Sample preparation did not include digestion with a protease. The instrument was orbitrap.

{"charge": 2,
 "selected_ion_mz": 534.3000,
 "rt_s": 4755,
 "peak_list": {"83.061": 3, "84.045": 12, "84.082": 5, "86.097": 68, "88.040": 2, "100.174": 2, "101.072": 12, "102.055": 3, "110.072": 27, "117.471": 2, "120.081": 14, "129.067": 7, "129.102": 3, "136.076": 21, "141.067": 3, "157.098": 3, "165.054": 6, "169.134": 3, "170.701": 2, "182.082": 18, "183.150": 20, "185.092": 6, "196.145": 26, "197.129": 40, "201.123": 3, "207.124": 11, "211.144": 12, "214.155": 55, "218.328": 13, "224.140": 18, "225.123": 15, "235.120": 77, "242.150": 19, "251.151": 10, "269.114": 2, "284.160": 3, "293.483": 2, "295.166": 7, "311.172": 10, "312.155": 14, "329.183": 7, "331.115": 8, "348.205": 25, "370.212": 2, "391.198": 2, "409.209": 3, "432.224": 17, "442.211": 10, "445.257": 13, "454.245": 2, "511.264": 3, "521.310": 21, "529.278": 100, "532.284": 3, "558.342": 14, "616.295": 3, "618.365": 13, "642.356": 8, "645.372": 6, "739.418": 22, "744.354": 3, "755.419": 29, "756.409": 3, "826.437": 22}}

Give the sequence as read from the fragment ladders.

The precursor appears at m/z 534.3000 with charge 2+; its neutral mass is 1066.585 Da.

y series, reading in from the C-terminus, initial value water plus a proton (19.018):
y1 182.082: +163.064 = Y
y2 295.166: +113.084 = L/I
y3 432.224: +137.058 = H
y4 529.278: +97.054 = P
y5 642.356: +113.078 = L/I
y6 739.418: +97.062 = P
From: last y ion; to: whole peptide (MH+); difference: 328.17 = unidentified residues

Start at 1.007 (a proton) and follow the b series from the N-terminus:
b2 242.150: +241.143 = possibly L/I + Q (order not shown)
b3 329.183: +87.033 = S

Together the steps give <gap 241.143>SPLPHLY, with each open stretch written as its mass. Each L may be isoleucine.

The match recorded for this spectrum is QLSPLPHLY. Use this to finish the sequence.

- QL: calculated 241.143, observed 241.143
The whole peptide comes to 1066.581 Da, against 1066.585 measured.

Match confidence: 0.99
Labelled peaks:
* 84.05 = Q-NH3 immonium
* 86.10 = L/I immonium
* 101.07 = a(1)
* 110.07 = H immonium
* 136.08 = Y immonium
* 157.10 = internal SP-CO
* 182.08 = y(1)
* 183.15 = internal PL-CO
* 185.09 = internal SP
* 201.12 = internal LS
* 207.12 = internal PH-CO
* 211.14 = internal PL
* 214.16 = a(2)
* 224.14 = b(2)-H2O
* 225.12 = b(2)-NH3
* 235.12 = internal PH
* 242.15 = b(2)
* 251.15 = internal HL
* 295.17 = y(2)
* 311.17 = b(3)-H2O
* 312.16 = b(3)-NH3
* 329.18 = b(3)
* 348.21 = internal LPH
* 370.21 = y(6)(2+)
* 409.21 = b(4)-NH3
* 432.22 = y(3)
* 445.26 = internal PLPH
* 511.26 = y(4)-H2O
* 521.31 = b(5)-H2O
* 529.28 = y(4)
* 558.34 = internal PLPHL
* 618.37 = b(6)-H2O
* 642.36 = y(5)
* 739.42 = y(6)
* 755.42 = b(7)-H2O
* 756.41 = b(7)-NH3